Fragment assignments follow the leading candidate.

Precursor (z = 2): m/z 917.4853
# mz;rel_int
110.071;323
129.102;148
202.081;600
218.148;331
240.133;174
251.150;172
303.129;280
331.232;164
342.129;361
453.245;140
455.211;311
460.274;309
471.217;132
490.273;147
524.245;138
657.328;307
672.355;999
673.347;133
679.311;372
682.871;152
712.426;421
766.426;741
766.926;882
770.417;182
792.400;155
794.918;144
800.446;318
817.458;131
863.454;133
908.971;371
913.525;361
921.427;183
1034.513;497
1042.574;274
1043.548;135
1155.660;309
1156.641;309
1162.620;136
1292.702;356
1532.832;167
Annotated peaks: 218.15 [y2], 331.23 [y3], 460.27 [y4], 672.36 [y6], 800.45 [y7], 913.53 [y8], 1042.57 [y9], 1155.66 [y10], 1292.70 [y11], 766.43 [y14++], 202.08 [b2], 303.13 [b3], 471.22 [b5], 679.31 [b7], 792.40 [b8], 921.43 [b9], 1034.51 [b10], 1162.62 [b11], 129.10 [y1-H2O], 524.25 [b6-H2O], 908.97 [precursor-NH3++], 240.13 [PAA internal], 251.15 [HL internal], 342.13 [PDE internal], 455.21 [PDEL internal], 490.27 [PAAHL internal], 110.07 [Imm-H], 766.93 [y14++ isotope]
Best candidate: SNTPAAHLEIKPDELAK
Estimated probability: 99%
Molecular formula: C80H132N22O27
Precursor error: -3.9 ppm
Matched intensity: 80%
Bond coverage: 12 of 16
Source protein: SPATS2-like protein (SPATS2L, Q9NUQ6)
Neutral mass: 1832.956 Da
Residues whose order the peaks leave open: S1-N2, P4-A5, P12-D13, A16-K17

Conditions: The sample originates from Homo sapiens. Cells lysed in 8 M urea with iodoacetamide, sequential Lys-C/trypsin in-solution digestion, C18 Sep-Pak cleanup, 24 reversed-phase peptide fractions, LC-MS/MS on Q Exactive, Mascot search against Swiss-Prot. Experimental condition: run type: fraction series; strain: MHCC97H; material: cells; health: hepatocellular carcinoma; method: Q Exactive, data-dependent LC-MS/MS. Fragmentation mode: HCD.